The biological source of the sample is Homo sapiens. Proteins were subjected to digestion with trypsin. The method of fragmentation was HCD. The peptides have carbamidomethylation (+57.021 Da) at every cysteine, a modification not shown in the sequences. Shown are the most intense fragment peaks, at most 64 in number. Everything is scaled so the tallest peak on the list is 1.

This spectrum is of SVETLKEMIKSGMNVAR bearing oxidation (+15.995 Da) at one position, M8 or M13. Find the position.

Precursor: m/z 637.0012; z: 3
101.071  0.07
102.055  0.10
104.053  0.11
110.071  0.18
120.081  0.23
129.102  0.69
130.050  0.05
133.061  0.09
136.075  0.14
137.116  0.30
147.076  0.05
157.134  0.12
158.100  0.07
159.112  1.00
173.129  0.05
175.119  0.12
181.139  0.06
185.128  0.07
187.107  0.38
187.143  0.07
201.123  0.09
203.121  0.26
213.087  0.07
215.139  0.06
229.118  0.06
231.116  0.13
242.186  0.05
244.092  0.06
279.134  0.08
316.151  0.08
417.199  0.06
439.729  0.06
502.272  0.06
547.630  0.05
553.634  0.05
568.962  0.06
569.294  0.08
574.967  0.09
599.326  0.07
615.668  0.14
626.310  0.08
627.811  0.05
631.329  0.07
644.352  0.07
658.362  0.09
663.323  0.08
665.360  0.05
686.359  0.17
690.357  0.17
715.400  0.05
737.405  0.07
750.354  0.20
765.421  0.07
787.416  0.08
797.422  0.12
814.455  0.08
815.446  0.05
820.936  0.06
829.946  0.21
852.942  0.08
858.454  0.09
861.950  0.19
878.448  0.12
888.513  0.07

The site is M13: SVETLKEMIKSGM[Oxidation]NVAR. M13 accounts for y6 at 663.323, y7 at 750.354 and y8 at 878.448, which M8 cannot do.

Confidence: 99%
Peaks accounted for: 159.11 -> a2 | 187.11 -> b2 | 829.95 -> y15-CH4SO 2+ | 750.35 -> y7 | 861.95 -> y15 2+ | 686.36 -> y7-CH4SO | 690.36 -> y12 2+ | 615.67 -> precursor-CH4SO 3+ | 878.45 -> y8 | 797.42 -> y14 2+ | 175.12 -> y1 | 104.05 -> imm. M | 102.06 -> imm. E | 658.36 -> y12-CH4SO 2+ | 574.97 -> y15 3+ | 663.32 -> y6 | 316.15 -> b3 | 814.46 -> y8-CH4SO | 626.31 -> y11 2+ | 852.94 -> y15-H2O 2+ | 787.42 -> b7 | 599.33 -> y6-CH4SO | 765.42 -> y14-CH4SO 2+ | 631.33 -> precursor-NH3 3+ | 439.73 -> y8 2+ | 417.20 -> b4 | 502.27 -> int(LKEM)